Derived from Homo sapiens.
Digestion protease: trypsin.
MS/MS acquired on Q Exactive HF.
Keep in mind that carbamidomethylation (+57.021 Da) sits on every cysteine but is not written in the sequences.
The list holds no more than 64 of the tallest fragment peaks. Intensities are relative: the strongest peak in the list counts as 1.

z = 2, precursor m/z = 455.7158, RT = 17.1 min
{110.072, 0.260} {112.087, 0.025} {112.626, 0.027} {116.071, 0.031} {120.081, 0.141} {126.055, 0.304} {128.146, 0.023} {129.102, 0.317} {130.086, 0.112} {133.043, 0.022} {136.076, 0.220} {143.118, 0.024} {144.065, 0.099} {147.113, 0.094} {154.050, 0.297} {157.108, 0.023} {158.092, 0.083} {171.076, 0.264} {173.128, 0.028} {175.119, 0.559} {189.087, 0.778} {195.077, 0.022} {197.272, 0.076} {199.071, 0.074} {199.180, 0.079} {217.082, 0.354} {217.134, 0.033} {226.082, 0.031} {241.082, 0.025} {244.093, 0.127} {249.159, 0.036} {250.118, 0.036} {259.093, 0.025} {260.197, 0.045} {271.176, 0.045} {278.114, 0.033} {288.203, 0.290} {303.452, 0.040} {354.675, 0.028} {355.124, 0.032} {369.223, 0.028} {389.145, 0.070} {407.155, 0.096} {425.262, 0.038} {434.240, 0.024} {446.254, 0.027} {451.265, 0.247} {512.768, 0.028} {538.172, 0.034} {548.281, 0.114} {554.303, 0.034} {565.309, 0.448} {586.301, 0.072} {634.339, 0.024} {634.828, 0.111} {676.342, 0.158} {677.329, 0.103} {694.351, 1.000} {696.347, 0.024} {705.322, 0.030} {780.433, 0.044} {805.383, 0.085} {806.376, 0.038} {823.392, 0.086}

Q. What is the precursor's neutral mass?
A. Taking the proton mass 1.00728 off the m/z and then multiplying by 2 gives 909.417 Da.

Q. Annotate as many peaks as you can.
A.
- imm(R-NH3), 112.087
- imm(Y), 136.076
- y1-H2O+, 157.108
- y1-NH3+, 158.092
- y1+, 175.119
- a2+, 189.087
- b2-H2O+, 199.071
- b2+, 217.082
- EN-H2O internal, 226.082
- EE-H2O internal, 241.082
- EN internal, 244.093
- NY-CO internal, 250.118
- EE internal, 259.093
- y2-NH3+, 271.176
- NY internal, 278.114
- y2+, 288.203
- ENY-H2O internal, 389.145
- ENY internal, 407.155
- y3-NH3+, 434.240
- y3+, 451.265
- y4-NH3+, 548.281
- y4+, 565.309
- y5-H2O+, 676.342
- y5-NH3+, 677.329
- y5+, 694.351
- y6-H2O+, 805.383
- y6+, 823.392

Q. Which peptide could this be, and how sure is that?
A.
1. SEENYIR - 99%

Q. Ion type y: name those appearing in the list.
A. y1, y2, y3, y4, y5 and y6.

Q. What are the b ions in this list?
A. b2.

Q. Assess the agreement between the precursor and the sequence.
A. The expected m/z is 455.7169, making the error -2.4 ppm.